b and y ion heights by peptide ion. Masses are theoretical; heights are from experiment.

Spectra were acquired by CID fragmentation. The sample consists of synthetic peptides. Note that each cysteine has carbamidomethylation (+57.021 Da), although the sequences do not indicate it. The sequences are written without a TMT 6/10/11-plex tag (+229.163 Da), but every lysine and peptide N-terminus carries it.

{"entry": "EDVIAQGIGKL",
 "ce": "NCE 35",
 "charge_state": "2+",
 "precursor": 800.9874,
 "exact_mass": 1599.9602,
 "mz_array": [359.213, 474.240, 489.360, 546.381, 573.308, 659.465, 686.392, 716.487, 735.440, 757.429, 844.545, 885.488, 915.582, 942.509, 1028.667, 1055.593, 1112.615, 1127.735, 1242.762],
 "intensity_array": [11, 87, 7, 38, 45, 13, 57, 52, 100, 34, 18, 32, 54, 17, 30, 20, 7, 44, 10],
 "assignment": ["b1", "b2", "y2", "y3", "b3", "y4", "b4", "y5", "b10(2+)", "b5", "y6", "b6", "y7", "b7", "y8", "b8", "b9", "y9", "y10"]}

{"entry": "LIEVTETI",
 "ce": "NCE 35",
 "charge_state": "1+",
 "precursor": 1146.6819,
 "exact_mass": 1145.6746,
 "mz_array": [343.254, 456.338, 585.381, 684.449, 785.497, 804.435, 914.540, 1015.587],
 "intensity_array": [7, 16, 63, 57, 37, 3, 100, 65],
 "assignment": ["b1", "b2", "b3", "b4", "b5", "y7", "b6", "b7"]}

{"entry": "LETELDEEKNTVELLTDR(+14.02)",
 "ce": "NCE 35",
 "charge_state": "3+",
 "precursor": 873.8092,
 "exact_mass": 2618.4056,
 "mz_array": [316.192, 343.254, 405.209, 472.297, 518.293, 537.793, 573.345, 631.377, 702.387, 716.422, 760.420, 773.424, 780.943, 815.471, 830.446, 845.465, 859.488, 880.970, 902.978, 930.498, 959.520, 960.536, 995.025, 1024.042, 1051.567, 1059.541, 1074.579, 1108.109, 1139.087, 1158.633, 1188.583, 1216.146, 1560.879, 1689.922],
 "intensity_array": [2, 10, 1, 11, 3, 1, 9, 12, 18, 14, 12, 20, 27, 18, 34, 100, 56, 9, 4, 73, 22, 13, 42, 3, 32, 17, 24, 5, 19, 7, 12, 22, 2, 1],
 "assignment": ["y5(2+)", "b1", "y3", "b2", "y4", "y9(2+)", "b3", "y5", "b4", "y10(2+)", "y6", "b9(2+)", "y11(2+)", "b5", "b10(2+)", "y12(2+)", "y7", "b11(2+)", "y13(2+)", "b6", "y14(2+)", "y8", "b13(2+)", "y15(2+)", "b14(2+)", "b7", "y9", "b15(2+)", "y17(2+)", "b16(2+)", "b8", "b17(2+)", "y11", "y12"]}

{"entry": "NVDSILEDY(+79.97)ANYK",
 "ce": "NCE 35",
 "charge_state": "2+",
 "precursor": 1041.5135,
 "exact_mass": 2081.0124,
 "mz_array": [344.213, 376.276, 443.282, 539.339, 541.742, 558.308, 606.263, 645.341, 653.382, 662.805, 719.347, 724.419, 758.425, 762.863, 820.376, 869.911, 871.509, 967.449, 1000.551, 1082.476, 1115.578, 1211.518, 1324.602, 1358.608, 1429.645, 1437.686, 1524.719, 1543.688, 1639.745, 1706.751, 1738.814],
 "intensity_array": [9, 61, 16, 15, 6, 100, 3, 36, 10, 2, 3, 16, 34, 9, 4, 12, 36, 78, 78, 30, 48, 6, 40, 7, 9, 7, 93, 7, 14, 18, 9],
 "assignment": ["b1", "y1", "b2", "y2", "y6(2+)", "b3", "y7(2+)", "b4", "y3", "y8(2+)", "y9(2+)", "y4", "b5", "y10(2+)", "y11(2+)", "y12(2+)", "b6", "y5", "b7", "y6", "b8", "y7", "y8", "b9", "b10", "y9", "y10", "b11", "y11", "b12", "y12"]}

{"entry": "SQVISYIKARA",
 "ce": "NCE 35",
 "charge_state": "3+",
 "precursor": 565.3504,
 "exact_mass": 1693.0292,
 "mz_array": [246.156, 317.193, 394.271, 445.261, 475.803, 519.319, 544.329, 575.861, 625.395, 657.413, 674.451, 689.429, 724.948, 744.445, 787.535, 907.509, 950.598, 1020.593, 1037.630, 1150.715, 1249.783],
 "intensity_array": [2, 15, 6, 36, 11, 17, 79, 15, 23, 64, 17, 100, 49, 23, 11, 15, 6, 15, 19, 6, 2],
 "assignment": ["y2", "y3", "y5(2+)", "b2", "y6(2+)", "y7(2+)", "b3", "y8(2+)", "y9(2+)", "b4", "y4", "b8(2+)", "b9(2+)", "b5", "y5", "b6", "y6", "b7", "y7", "y8", "y9"]}

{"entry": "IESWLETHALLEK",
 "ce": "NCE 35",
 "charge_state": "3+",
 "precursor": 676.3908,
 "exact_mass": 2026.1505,
 "mz_array": [343.254, 376.276, 470.295, 472.297, 505.318, 520.819, 559.329, 585.340, 613.324, 618.402, 641.882, 648.843, 705.385, 731.486, 745.408, 761.927, 778.438, 802.524, 826.448, 842.959, 858.492, 939.582, 987.535, 1040.630, 1088.583],
 "intensity_array": [3, 22, 13, 3, 54, 20, 1, 2, 63, 67, 1, 100, 62, 62, 7, 33, 3, 38, 34, 3, 7, 5, 24, 1, 18],
 "assignment": ["b1", "y1", "y6(2+)", "b2", "y2", "y7(2+)", "b3", "y8(2+)", "b8(2+)", "y3", "y9(2+)", "b9(2+)", "b10(2+)", "y4", "b4", "b11(2+)", "y11(2+)", "y5", "b12(2+)", "y12(2+)", "b5", "y6", "b6", "y7", "b7"]}

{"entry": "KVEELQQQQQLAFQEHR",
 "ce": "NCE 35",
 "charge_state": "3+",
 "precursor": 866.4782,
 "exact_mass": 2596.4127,
 "mz_array": [294.218, 312.178, 343.752, 394.196, 408.273, 441.220, 472.794, 529.337, 569.279, 587.428, 593.366, 642.826, 657.395, 686.497, 706.855, 716.347, 721.424, 785.454, 787.385, 815.539, 827.426, 849.483, 891.948, 900.469, 906.025, 941.544, 944.582, 956.469, 1015.078, 1028.527, 1057.666, 1079.107, 1143.628, 1156.586, 1185.724, 1212.158, 1284.644, 1313.783, 1412.703, 1441.842, 1540.761, 1569.900, 1653.846, 1782.888, 1811.043, 1882.080],
 "intensity_array": [3, 21, 1, 2, 13, 13, 27, 21, 29, 10, 37, 3, 43, 5, 11, 52, 80, 44, 70, 15, 23, 100, 9, 45, 81, 85, 14, 2, 35, 36, 18, 27, 41, 26, 28, 57, 20, 14, 9, 11, 4, 4, 3, 2, 1, 1],
 "assignment": ["b1(2+)", "y2", "b2(2+)", "y6(2+)", "b3(2+)", "y3", "b4(2+)", "b5(2+)", "y4", "b1", "b6(2+)", "y10(2+)", "b7(2+)", "b2", "y11(2+)", "y5", "b8(2+)", "b9(2+)", "y6", "b3", "y13(2+)", "b10(2+)", "y14(2+)", "y7", "b11(2+)", "b12(2+)", "b4", "y15(2+)", "b13(2+)", "y8", "b5", "b14(2+)", "b15(2+)", "y9", "b6", "b16(2+)", "y10", "b7", "y11", "b8", "y12", "b9", "y13", "y14", "b11", "b12"]}

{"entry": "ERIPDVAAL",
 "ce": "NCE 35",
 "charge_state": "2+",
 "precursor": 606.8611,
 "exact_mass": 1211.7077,
 "mz_array": [203.139, 359.213, 363.229, 373.245, 420.742, 470.277, 505.795, 515.314, 541.314, 585.324, 628.398, 698.408, 725.451, 840.478, 854.509, 939.546, 1010.583, 1081.620],
 "intensity_array": [2, 3, 1, 1, 69, 18, 51, 5, 100, 6, 3, 2, 1, 5, 3, 4, 8, 3],
 "assignment": ["y2", "b1", "b4(2+)", "y4", "b5(2+)", "b6(2+)", "b7(2+)", "b2", "b8(2+)", "y6", "b3", "y7", "b4", "b5", "y8", "b6", "b7", "b8"]}